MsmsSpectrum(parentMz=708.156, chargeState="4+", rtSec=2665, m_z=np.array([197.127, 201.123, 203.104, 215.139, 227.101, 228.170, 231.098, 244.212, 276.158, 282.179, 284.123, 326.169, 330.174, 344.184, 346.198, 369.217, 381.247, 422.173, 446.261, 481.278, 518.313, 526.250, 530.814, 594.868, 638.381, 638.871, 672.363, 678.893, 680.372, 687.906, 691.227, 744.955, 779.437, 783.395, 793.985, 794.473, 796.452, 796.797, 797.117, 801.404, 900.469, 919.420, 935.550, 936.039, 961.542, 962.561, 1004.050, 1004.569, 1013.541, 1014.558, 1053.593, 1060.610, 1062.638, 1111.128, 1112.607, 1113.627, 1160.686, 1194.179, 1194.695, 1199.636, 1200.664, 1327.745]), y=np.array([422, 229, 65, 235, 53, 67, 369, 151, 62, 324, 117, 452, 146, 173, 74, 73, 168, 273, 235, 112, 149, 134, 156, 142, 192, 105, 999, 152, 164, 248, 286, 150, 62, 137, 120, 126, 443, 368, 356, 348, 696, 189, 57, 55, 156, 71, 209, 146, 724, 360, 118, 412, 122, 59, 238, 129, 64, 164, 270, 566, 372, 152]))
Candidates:
1) LTEVPALVHKDTVVKSVIVEPEGIEK [0.99]
Formula: C128H217N31O40 | Share of listed intensity explained: 57% | Backbone bonds with an ion: 14 of 25 | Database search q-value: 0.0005 | From protein: Pregnancy zone protein (Pzp, Q61838) | Location: 899-924 | Observed mass: 2828.595 Da | Residues whose order the peaks leave open: L1-T2, P5-L7, H9-V14, P21-E22, G23-I24, E25-K26
Peaks accounted for:
276.158: y2
446.261: y4
672.363: y6
801.404: y7
900.469: y8
1013.541: y9
1112.607: y10
1199.636: y11
1327.745: y12
1004.050: y18²⁺
1053.593: y19²⁺
1194.179: y22²⁺
796.452: y22³⁺
215.139: b2
344.184: b3
783.395: y7-H2O
197.127: b2-H2O
326.169: b3-H2O
201.123: TV internal
203.104: TE-CO internal
227.101: EP internal
228.170: VK internal
231.098: TE internal
282.179: PAL internal
284.123: PEG internal
381.247: VPAL internal
526.250: PEGIE internal

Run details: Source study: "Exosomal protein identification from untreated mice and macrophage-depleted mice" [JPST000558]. Species of origin: Mus musculus. Protein digestion was performed with trypsin. Instrument = Q Exactive.